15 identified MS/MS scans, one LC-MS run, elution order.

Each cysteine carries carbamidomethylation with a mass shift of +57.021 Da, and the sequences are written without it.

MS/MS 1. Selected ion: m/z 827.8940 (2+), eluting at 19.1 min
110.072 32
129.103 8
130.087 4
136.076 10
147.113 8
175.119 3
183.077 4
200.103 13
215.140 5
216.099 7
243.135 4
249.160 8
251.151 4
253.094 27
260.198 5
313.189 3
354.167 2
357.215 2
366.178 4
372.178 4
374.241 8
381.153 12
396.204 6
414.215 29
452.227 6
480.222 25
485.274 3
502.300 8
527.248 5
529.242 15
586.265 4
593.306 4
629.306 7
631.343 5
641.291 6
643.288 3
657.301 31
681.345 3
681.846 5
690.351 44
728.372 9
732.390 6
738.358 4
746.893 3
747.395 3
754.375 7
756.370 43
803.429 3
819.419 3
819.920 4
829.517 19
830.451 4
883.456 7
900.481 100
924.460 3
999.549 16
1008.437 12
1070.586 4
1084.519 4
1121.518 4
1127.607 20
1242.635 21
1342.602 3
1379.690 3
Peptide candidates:
#1 AQLEETTSEFDKEK - 90%
Chemical formula: C70H111N17O29
Assignments: 129.103 [y1-H2O] | 130.087 [y1-NH3] | 147.113 [y1] | 183.077 [b2-NH3] | 200.103 [b2] | 313.189 [b3] | 1084.519 [y9] | 1342.602 [y11]

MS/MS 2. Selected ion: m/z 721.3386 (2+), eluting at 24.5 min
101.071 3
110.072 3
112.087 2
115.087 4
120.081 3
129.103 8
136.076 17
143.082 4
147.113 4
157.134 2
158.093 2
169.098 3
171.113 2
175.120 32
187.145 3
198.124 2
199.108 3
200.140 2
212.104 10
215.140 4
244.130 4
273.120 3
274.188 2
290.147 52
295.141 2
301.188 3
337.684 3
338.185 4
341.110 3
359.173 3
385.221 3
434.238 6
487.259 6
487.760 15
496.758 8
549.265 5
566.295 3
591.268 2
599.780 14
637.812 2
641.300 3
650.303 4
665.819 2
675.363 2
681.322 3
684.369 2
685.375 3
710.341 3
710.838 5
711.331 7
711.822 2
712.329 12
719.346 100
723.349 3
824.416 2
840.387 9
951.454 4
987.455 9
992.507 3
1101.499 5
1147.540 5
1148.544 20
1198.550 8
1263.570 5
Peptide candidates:
#1 AATPNFQYDASTR - 99%
Chemical formula: C62H92N18O22
Assignments: 101.071 [imm. Q] | 112.087 [imm. R-NH3] | 115.087 [a2] | 120.081 [imm. F] | 136.076 [imm. Y] | 143.082 [b2] | 158.093 [y1-NH3] | 175.120 [y1] | 244.130 [b3] | 359.173 [PNF internal] | 434.238 [y4] | 549.265 [y5] | 591.268 [y10-NH3++] | 599.780 [y10++] | 641.300 [y11-H2O++] | 650.303 [y11++] | 712.329 [y6] | 840.387 [y7] | 987.455 [y8] | 1101.499 [y9] | 1198.550 [y10]

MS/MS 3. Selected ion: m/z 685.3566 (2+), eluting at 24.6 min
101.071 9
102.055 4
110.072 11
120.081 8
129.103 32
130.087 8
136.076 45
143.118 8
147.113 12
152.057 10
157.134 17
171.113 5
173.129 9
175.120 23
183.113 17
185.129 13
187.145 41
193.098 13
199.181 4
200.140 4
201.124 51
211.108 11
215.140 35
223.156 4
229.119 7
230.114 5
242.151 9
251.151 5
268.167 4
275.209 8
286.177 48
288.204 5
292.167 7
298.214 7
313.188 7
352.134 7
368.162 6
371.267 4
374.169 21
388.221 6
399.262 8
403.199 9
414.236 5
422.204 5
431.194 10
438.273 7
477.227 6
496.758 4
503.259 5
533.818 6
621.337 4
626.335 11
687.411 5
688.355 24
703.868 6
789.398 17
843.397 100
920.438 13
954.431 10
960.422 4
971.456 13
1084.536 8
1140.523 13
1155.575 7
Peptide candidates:
#1 TLALQPNEVNDR - 99%
Chemical formula: C57H96N18O21
Assignments: 101.071 [imm. Q] | 102.055 [imm. E] | 175.120 [y1] | 187.145 [a2] | 215.140 [b2] | 268.167 [b3-H2O] | 286.177 [b3] | 298.214 [LAL internal] | 313.188 [ALQ internal] | 371.267 [a4] | 399.262 [b4] | 422.204 [y7++] | 477.227 [y8-H2O++] | 503.259 [y4] | 843.397 [y7] | 954.431 [y8-NH3] | 971.456 [y8] | 1084.536 [y9] | 1155.575 [y10]

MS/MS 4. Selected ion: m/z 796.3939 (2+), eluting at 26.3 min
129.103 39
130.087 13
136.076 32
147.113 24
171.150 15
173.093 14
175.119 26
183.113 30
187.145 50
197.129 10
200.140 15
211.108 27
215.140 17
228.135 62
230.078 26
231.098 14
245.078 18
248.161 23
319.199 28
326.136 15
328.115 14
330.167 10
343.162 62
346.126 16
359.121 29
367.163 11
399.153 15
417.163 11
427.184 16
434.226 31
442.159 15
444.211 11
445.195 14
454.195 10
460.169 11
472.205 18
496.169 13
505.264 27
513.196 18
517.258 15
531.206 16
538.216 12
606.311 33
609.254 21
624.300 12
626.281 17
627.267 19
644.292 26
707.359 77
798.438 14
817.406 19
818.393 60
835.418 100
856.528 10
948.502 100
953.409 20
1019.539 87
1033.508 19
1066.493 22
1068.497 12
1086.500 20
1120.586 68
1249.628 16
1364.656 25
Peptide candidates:
#1 LNDETAIQTTADATK - 99%
Chemical formula: C65H110N18O28
Assignments: 129.103 [y1-H2O] | 130.087 [y1-NH3] | 147.113 [y1] | 173.093 [TA internal] | 200.140 [a2] | 211.108 [b2-NH3] | 228.135 [b2] | 230.078 [ND internal] | 231.098 [ET internal] | 245.078 [DE internal] | 248.161 [y2] | 319.199 [y3] | 326.136 [b3-NH3] | 328.115 [DET-H2O internal] | 343.162 [b3] | 346.126 [DET internal] | 359.121 [NDE internal] | 417.163 [DETA internal] | 434.226 [y4] | 444.211 [a4] | 454.195 [b4-H2O] | 460.169 [NDET internal] | 472.205 [b4] | 505.264 [y5] | 606.311 [y6] | 626.281 [b6-H2O] | 627.267 [b6-NH3] | 644.292 [b6] | 707.359 [y7] | 817.406 [y8-H2O] | 818.393 [y8-NH3] | 835.418 [y8] | 948.502 [y9] | 1019.539 [y10] | 1120.586 [y11] | 1249.628 [y12] | 1364.656 [y13]

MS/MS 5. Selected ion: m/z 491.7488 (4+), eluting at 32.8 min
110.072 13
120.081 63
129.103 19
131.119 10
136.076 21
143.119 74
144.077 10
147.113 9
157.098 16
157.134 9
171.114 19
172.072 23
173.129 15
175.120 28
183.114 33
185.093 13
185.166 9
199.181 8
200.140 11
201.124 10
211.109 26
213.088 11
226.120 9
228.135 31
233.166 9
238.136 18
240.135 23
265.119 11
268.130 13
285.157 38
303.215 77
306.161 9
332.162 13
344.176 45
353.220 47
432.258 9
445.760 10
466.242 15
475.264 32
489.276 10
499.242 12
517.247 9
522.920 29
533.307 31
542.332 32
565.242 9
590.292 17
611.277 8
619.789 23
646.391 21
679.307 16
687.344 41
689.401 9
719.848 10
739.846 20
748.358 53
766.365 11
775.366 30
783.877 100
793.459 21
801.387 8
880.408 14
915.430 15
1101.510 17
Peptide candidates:
#1 LNGLAGSLHWNNPDGDKR - 99%
Chemical formula: C84H130N28O27
Assignments: 110.072 [imm. H] | 143.119 [GL-CO internal] | 144.077 [NG-CO internal] | 171.114 [GL internal] | 172.072 [NG internal] | 173.129 [SL-CO internal] | 175.120 [y1] | 183.114 [SL-H2O internal] | 185.093 [PD-CO internal] | 200.140 [a2] | 201.124 [SL internal] | 211.109 [b2-NH3] | 213.088 [PD internal] | 228.135 [b2] | 238.136 [y4++] | 268.130 [b3-NH3] | 285.157 [b3] | 303.215 [y2] | 344.176 [y6++] | 475.264 [y4] | 499.242 [y13+++] | 522.920 [y14+++] | 590.292 [y5] | 611.277 [y10-NH3++] | 619.789 [y10++] | 687.344 [y6] | 719.848 [y12++] | 739.846 [y13-NH3++] | 748.358 [y13++] | 775.366 [y14-NH3++] | 783.877 [y14++] | 801.387 [y7] | 915.430 [y8] | 1101.510 [y9]

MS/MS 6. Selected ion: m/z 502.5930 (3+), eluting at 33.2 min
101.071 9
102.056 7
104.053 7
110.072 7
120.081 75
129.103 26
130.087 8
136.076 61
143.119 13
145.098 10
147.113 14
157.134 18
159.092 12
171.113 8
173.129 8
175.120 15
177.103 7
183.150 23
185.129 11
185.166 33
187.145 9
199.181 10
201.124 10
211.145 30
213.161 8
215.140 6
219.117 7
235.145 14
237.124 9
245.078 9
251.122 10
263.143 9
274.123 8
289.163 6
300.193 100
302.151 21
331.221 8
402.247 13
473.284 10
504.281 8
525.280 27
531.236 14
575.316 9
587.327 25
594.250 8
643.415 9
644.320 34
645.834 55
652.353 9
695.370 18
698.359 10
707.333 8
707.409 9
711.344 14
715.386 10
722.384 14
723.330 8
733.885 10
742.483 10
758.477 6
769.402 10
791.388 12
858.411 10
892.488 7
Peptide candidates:
#1 NREMLFQNALNR - 99%
Chemical formula: C63H104N22O19S
Assignments: 101.071 [imm. Q] | 102.056 [imm. E] | 104.053 [imm. M] | 120.081 [imm. F] | 175.120 [y1] | 289.163 [y2] | 402.247 [y3] | 473.284 [y4] | 531.236 [b4] | 587.327 [y5] | 644.320 [b5] | 698.359 [y6-NH3] | 715.386 [y6] | 791.388 [b6]

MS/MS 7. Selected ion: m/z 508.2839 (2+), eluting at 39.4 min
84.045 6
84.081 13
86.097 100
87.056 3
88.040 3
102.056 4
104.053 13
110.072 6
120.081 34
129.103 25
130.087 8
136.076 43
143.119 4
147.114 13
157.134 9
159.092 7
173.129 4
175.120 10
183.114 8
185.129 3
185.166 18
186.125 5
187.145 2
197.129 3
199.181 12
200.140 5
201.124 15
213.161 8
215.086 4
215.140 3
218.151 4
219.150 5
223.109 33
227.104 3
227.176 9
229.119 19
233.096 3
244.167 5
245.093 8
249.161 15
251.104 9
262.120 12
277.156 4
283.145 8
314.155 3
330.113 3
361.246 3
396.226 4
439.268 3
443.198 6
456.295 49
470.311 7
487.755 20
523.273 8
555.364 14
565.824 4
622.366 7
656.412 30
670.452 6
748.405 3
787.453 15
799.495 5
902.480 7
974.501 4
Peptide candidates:
#1 LDMTVPIAR - 99%
Chemical formula: C44H78N12O13S
Assignments: 86.097 [imm. L/I] | 88.040 [imm. D] | 104.053 [imm. M] | 175.120 [y1] | 201.124 [a2] | 229.119 [b2] | 439.268 [y4-NH3] | 443.198 [b4-H2O] | 456.295 [y4] | 555.364 [y5] | 656.412 [y6] | 787.453 [y7] | 902.480 [y8]

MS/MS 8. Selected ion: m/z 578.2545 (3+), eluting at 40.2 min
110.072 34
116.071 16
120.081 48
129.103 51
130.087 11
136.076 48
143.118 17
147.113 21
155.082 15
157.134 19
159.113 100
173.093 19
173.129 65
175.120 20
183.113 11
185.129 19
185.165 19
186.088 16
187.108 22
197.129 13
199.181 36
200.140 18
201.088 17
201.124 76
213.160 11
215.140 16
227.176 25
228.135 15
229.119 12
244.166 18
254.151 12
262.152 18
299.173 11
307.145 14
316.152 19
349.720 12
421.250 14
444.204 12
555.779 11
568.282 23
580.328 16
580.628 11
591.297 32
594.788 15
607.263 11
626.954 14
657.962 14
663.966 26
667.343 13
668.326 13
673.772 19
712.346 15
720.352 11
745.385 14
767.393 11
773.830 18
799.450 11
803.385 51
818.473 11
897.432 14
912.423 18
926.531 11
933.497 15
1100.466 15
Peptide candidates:
#1 SVTVDMGCYYLHCK - 99%
Chemical formula: C74H113N19O23S3
Assignments: 110.072 [imm. H] | 129.103 [y1-H2O] | 130.087 [y1-NH3] | 136.076 [imm. Y] | 147.113 [y1] | 159.113 [a2] | 187.108 [b2] | 307.145 [y2] | 316.152 [TVD internal] | 444.204 [y3] | 673.772 [y10++] | 720.352 [y5] | 773.830 [y12++] | 1100.466 [y8]

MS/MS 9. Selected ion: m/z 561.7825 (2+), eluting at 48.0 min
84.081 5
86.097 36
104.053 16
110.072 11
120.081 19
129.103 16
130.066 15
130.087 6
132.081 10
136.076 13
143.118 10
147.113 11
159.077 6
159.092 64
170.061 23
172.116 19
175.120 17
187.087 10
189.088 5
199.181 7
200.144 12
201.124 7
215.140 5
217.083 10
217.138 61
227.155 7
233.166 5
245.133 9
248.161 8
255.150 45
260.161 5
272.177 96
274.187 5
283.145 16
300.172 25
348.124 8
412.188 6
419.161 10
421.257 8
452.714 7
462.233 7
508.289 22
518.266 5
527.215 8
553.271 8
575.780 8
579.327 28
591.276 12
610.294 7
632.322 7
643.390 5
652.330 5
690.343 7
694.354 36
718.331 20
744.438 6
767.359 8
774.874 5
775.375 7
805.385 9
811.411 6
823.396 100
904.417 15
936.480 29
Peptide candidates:
#1 WLEDASFVR - 99%
Chemical formula: C52H75N13O15
Assignments: 86.097 [imm. L/I] | 120.081 [imm. F] | 159.077 [AS internal] | 159.092 [imm. W] | 175.120 [y1] | 272.177 [a2] | 274.187 [y2] | 300.172 [b2] | 421.257 [y3] | 508.289 [y4] | 553.271 [precursor-NH3++] | 579.327 [y5] | 694.354 [y6] | 805.385 [y7-H2O] | 823.396 [y7] | 936.480 [y8]

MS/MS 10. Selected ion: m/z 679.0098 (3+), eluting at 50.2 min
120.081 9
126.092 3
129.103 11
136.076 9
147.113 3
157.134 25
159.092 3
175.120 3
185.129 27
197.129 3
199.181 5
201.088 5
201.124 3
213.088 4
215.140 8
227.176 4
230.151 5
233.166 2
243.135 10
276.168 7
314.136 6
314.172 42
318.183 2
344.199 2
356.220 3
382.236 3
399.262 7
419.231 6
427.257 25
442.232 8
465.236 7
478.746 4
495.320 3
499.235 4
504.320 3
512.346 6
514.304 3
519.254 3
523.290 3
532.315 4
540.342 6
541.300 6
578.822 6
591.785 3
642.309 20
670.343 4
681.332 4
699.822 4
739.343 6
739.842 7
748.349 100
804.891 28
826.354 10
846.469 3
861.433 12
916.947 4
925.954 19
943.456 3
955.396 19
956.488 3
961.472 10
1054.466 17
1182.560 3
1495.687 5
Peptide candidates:
#1 LAELLPDTKVEFCNETR - 99%
Chemical formula: C88H143N23O30S
Assignments: 120.081 [imm. F] | 157.134 [a2] | 175.120 [y1] | 185.129 [b2] | 199.181 [LL-CO internal] | 201.088 [AE internal] | 213.088 [PD internal] | 215.140 [EL-CO internal] | 227.176 [LL internal] | 230.151 [TK internal] | 243.135 [EL internal] | 276.168 [y2] | 314.136 [PDT internal] | 314.172 [b3] | 356.220 [ELL internal] | 399.262 [a4] | 427.257 [b4] | 442.232 [PDTK internal] | 512.346 [a5] | 519.254 [y4] | 540.342 [b5] | 541.300 [PDTKV internal] | 591.785 [y9++] | 642.309 [y10++] | 670.343 [PDTKVE internal] | 699.822 [y11++] | 739.343 [y12-H2O++] | 739.842 [y12-NH3++] | 748.349 [y12++] | 804.891 [y13++] | 826.354 [y6] | 861.433 [y14++] | 916.947 [y15-H2O++] | 925.954 [y15++] | 955.396 [y7] | 961.472 [y16++] | 1054.466 [y8] | 1182.560 [y9] | 1495.687 [y12]

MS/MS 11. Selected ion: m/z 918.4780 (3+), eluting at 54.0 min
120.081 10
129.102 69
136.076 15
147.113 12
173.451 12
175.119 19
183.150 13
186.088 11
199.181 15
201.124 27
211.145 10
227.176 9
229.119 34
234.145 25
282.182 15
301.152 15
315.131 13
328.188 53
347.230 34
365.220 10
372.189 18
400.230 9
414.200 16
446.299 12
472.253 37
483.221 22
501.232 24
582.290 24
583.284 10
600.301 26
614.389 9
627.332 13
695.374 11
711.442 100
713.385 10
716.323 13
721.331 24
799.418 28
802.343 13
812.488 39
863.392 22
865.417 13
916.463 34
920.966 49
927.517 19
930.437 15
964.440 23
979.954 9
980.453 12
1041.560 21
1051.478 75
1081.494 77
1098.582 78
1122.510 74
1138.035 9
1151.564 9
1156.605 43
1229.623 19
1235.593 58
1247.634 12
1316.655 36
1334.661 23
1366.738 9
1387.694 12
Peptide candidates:
#1 IIKPMASASQEPLASMGNDTPPAVLSK - 99%
Chemical formula: C119H201N31O39S2
Assignments: 129.102 [y1-H2O] | 147.113 [y1] | 199.181 [a2] | 227.176 [b2] | 234.145 [y2] | 282.182 [PLA internal] | 347.230 [y3] | 365.220 [PPAV internal] | 446.299 [y4] | 614.389 [y6] | 627.332 [b12++] | 711.442 [y7] | 799.418 [y16++] | 812.488 [y8] | 927.517 [y9] | 1041.560 [y10] | 1098.582 [y11] | 1151.564 [y23++] | 1156.605 [b11] | 1229.623 [y12] | 1316.655 [y13] | 1366.738 [b13] | 1387.694 [y14]
Further peaks fit a co-eluting peptide: SVNAEVIASTFDEPAER, charge 2, m/z 917.94; its peaks: 175.119 [y1] | 301.152 [b3] | 372.189 [b4] | 472.253 [y4] | 501.232 [b5] | 600.301 [b6] | 713.385 [b7] | 716.323 [y6] | 863.392 [y7] | 964.440 [y8] | 1051.478 [y9] | 1122.510 [y10] | 1235.593 [y11] | 1334.661 [y12]

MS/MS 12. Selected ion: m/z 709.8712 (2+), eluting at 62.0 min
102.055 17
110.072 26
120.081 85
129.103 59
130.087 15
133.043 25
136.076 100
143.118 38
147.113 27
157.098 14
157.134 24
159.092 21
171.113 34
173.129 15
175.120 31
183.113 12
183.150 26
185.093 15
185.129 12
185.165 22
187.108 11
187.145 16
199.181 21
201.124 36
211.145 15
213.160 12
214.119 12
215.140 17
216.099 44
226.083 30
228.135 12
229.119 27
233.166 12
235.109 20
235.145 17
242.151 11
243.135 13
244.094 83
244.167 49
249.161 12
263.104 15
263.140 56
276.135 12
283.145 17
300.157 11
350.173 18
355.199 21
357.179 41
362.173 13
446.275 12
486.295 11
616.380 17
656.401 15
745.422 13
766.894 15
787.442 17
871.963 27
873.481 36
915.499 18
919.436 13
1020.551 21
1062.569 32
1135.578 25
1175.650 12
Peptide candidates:
#1 NEIFQMAVLEPK - 99%
Chemical formula: C64H103N15O19S
Assignments: 102.055 [imm. E] | 120.081 [imm. F] | 129.103 [y1-H2O] | 130.087 [y1-NH3] | 147.113 [y1] | 216.099 [a2] | 226.083 [b2-H2O] | 244.094 [b2] | 244.167 [y2] | 355.199 [y3-H2O] | 357.179 [b3] | 486.295 [y4] | 656.401 [y6] | 787.442 [y7] | 915.499 [y8] | 1062.569 [y9] | 1175.650 [y10]

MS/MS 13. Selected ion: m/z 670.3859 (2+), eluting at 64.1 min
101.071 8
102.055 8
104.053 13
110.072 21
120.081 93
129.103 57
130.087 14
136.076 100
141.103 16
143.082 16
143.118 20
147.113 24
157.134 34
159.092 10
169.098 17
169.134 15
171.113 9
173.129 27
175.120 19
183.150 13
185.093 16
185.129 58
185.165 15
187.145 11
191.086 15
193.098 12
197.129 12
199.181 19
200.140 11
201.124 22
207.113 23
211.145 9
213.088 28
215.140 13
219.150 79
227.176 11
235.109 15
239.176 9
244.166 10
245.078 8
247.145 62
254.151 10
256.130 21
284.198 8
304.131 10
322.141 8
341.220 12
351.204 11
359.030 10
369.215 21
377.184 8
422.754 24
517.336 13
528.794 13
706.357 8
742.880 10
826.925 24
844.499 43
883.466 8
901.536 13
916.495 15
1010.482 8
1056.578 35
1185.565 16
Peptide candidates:
#1 LAVPDPMVTVGLK - 90%
Chemical formula: C61H106N14O17S
Assignments: 104.053 [imm. M] | 129.103 [y1-H2O] | 130.087 [y1-NH3] | 147.113 [y1] | 157.134 [a2] | 185.129 [b2] | 284.198 [b3] | 422.754 [y8++] | 517.336 [y5] | 528.794 [y10++] | 706.357 [b7-H2O] | 844.499 [y8] | 1056.578 [y10]

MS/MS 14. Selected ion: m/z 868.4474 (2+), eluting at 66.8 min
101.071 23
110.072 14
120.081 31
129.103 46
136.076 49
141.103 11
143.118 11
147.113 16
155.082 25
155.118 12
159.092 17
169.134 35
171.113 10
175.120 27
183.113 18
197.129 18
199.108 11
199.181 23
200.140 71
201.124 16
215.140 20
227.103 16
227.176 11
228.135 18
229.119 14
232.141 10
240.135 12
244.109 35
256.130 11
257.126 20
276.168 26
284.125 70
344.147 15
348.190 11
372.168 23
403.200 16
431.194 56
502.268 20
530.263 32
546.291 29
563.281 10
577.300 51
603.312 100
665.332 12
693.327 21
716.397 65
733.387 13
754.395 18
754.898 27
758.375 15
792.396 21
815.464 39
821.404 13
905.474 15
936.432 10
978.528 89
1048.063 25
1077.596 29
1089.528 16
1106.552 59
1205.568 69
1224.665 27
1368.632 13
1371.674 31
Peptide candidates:
#1 IDPGEFVYVIGPTGSGK - 99%
Chemical formula: C80H122N18O25
Assignments: 120.081 [imm. F] | 129.103 [y1-H2O] | 136.076 [imm. Y] | 147.113 [y1] | 201.124 [a2] | 229.119 [b2] | 256.130 [GPT internal] | 284.125 [PGE internal] | 348.190 [y4] | 431.194 [PGEF internal] | 530.263 [PGEFV internal] | 546.291 [y6] | 603.312 [y7] | 693.327 [PGEFVY internal] | 716.397 [y8] | 754.395 [y15++] | 754.898 [y15++ isotope] | 758.375 [b7] | 815.464 [y9] | 978.528 [y10] | 1077.596 [y11] | 1224.665 [y12]

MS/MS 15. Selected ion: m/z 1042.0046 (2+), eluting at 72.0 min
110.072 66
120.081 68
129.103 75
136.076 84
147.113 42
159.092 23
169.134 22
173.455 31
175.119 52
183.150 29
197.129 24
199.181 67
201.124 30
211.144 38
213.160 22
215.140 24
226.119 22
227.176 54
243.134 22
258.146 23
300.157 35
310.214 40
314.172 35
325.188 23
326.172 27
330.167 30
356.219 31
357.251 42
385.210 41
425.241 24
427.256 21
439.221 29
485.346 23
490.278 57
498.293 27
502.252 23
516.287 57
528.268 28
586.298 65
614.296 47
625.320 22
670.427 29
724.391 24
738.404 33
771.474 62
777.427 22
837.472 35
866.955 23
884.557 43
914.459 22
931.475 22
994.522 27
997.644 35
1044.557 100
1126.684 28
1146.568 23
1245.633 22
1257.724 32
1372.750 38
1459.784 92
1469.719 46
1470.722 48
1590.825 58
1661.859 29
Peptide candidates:
#1 TDLFHPLEDGSTALFYEK - 85%
Chemical formula: C96H139N21O31
Assignments: 110.072 [imm. H] | 120.081 [imm. F] | 129.103 [y1-H2O] | 136.076 [imm. Y] | 147.113 [y1] | 258.146 [y2-H2O] | 330.167 [b3] | 439.221 [y3] | 586.298 [a5] | 614.296 [b5] | 1469.719 [y13] | 1470.722 [y13 isotope]

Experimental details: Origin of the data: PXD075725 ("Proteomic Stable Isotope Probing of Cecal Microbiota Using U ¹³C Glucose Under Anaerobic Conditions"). The sample: organism: mouse cecal microbiota; treatment: 100% U-13C glucose labelling; medium: deoxygenated M9 medium with 0.3 g/L sodium thioglycolate; setting: anaerobic incubation. The sample was digested using trypsin. Setup: Orbitrap Fusion Lumos, HCD.